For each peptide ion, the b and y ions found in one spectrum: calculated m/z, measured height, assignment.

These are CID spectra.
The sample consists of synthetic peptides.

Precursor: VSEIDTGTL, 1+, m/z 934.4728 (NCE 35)
316.150   2 b3+
391.219   2 y4+
429.234   6 b4+
506.246   8 y5+
544.261   20 b5+
619.330   11 y6+
645.309   23 b6+
702.330   33 b7+
748.372   11 y7+
803.378   100 b8+
835.404   1 y8+

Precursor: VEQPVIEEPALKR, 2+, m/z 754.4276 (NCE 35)
229.118   5 b2+
303.214   2 y2+
357.177   11 b3+
421.740   2 y7++
478.282   6 y8++
487.335   2 y4+
527.816   5 y9++
553.298   7 b5+
576.343   87 y10++
584.388   31 y5+
640.372   24 y11++
666.382   10 b6+
667.372   5 b12++
704.893   6 y12++
713.430   23 y6+
795.425   5 b7+
842.473   51 y7+
924.467   9 b8+
955.557   38 y8+
1054.625   9 y9+
1151.678   100 y10+
1205.641   2 b11+
1279.737   5 y11+
1333.736   1 b12+

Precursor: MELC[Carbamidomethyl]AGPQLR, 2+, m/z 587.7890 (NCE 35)
175.119   2 y1+
261.090   26 b2+
288.203   5 y2+
374.174   21 b3+
401.205   6 y7++
416.262   1 y3+
457.747   77 y8++
513.314   39 y4+
522.269   5 y9++
534.205   19 b4+
570.336   100 y5+
605.242   19 b5+
641.373   60 y6+
662.264   20 b6+
759.316   18 b7+
801.404   51 y7+
887.375   4 b8+
914.488   51 y8+
1000.459   9 b9+
1043.530   2 y9+

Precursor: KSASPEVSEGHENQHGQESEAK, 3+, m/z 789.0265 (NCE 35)
347.193   2 y3+
374.203   3 b4+
434.225   10 y4+
443.207   2 y8++
555.265   5 b11++
563.267   2 y5+
564.257   5 y10++
600.299   3 b6+
619.786   8 b12++
628.779   4 y11++
676.807   6 b13++
691.326   3 y6+
697.308   4 y12++
699.367   9 b7+
725.819   14 y13++
740.837   25 b14++
748.347   20 y7+
809.366   9 b15++
833.856   17 y15++
837.877   3 b16++
883.390   9 y16++
885.406   16 y8+
915.442   10 b9+
966.428   21 b18++
972.463   4 b10+
996.438   72 y18++
1009.944   2 b19++
1013.465   3 y9+
1039.954   15 y19++
1074.465   35 b20++
1075.473   38 y20++
1109.522   13 b11+
1118.989   100 y21++
1127.508   11 y10+
1238.565   3 b12+
1256.550   2 y11+
1450.631   2 y13+

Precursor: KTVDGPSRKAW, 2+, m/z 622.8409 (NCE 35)
276.134   2 y2+
329.218   2 b3+
401.222   10 y7++
404.229   2 y3+
444.245   61 b4+
458.735   3 y8++
485.277   9 b9++
501.267   2 b5+
508.270   8 y9++
520.796   24 b10++
558.793   30 y10++
560.330   2 y4+
598.320   2 b6+
744.415   8 y6+
801.437   100 y7+
841.453   4 b8+
916.464   12 y8+
969.548   2 b9+
1015.532   7 y9+
1116.580   7 y10+

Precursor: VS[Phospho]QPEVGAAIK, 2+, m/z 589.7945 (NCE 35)
260.197   3 y2+
267.074   5 b2+
279.684   1 y6++
331.234   11 y3+
344.205   2 y7++
392.732   7 y8++
395.133   11 b3+
402.271   7 y4+
456.761   11 y9++
459.293   40 y5+
492.185   6 b4+
540.260   59 y10++
558.361   10 y6+
621.228   4 b5+
687.404   2 y7+
720.296   2 b6+
784.456   100 y8+
912.515   12 y9+
919.392   3 b9+
1032.476   7 b10+

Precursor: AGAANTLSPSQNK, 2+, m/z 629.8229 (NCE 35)
200.103   3 b3+
261.156   7 y2+
271.140   6 b4+
330.669   2 y6++
385.183   7 b5+
387.211   2 y7++
389.214   5 y3+
437.735   4 y8++
476.246   12 y4+
486.231   9 b6+
530.275   16 y10++
565.794   25 y11++
573.299   99 y5+
594.304   23 y12++
599.315   28 b7+
660.331   100 y6+
686.347   17 b8+
773.415   44 y7+
783.400   12 b9+
870.432   16 b10+
874.463   27 y8+
988.506   21 y9+
998.490   7 b11+
1059.543   4 y10+
1112.533   5 b12+
1130.580   2 y11+

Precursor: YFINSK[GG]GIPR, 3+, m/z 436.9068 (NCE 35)
136.589   7 y2++
175.119   3 y1+
272.172   48 y2+
311.139   39 b2+
342.711   12 y5++
385.256   6 y3+
386.227   24 y6++
424.223   7 b3+
442.277   58 y4+
443.249   32 y7++
462.732   2 b7++
499.791   100 y8++
519.274   4 b8++
538.266   9 b4+
573.325   19 y9++
625.298   4 b5+
771.447   3 y6+
924.457   2 b7+